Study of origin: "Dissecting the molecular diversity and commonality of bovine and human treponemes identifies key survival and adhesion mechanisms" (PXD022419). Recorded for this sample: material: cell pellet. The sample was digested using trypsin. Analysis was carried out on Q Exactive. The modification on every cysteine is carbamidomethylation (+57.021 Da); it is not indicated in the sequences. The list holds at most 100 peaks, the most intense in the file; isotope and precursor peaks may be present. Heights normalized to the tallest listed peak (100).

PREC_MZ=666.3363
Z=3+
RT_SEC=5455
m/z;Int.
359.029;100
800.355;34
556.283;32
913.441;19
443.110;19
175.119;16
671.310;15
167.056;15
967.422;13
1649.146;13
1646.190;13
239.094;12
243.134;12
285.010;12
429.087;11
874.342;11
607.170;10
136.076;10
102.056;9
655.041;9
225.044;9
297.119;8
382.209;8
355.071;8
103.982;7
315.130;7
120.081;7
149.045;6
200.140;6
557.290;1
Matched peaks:
- 175.119: y1
- 556.283: y4
- 671.310: y5
- 800.355: y6
- 913.441: y7
- 315.130: b3
- 297.119: b3-H2O
- 102.056: a1
- 120.081: immonium F
- 136.076: immonium Y
- 557.290: y4 M+1
Peptide call: EANILDSVIEIEDYAFR
Certainty: 90%
Modified residues: none
Elemental formula: C89H137N21O31
Error: +4.1 ppm
Explained intensity: 35%
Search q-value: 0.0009
Protein match: Bacterial repeat domain-containing protein (HMPREF9195_01529, A0AA87TEI9)
Residues: 475-491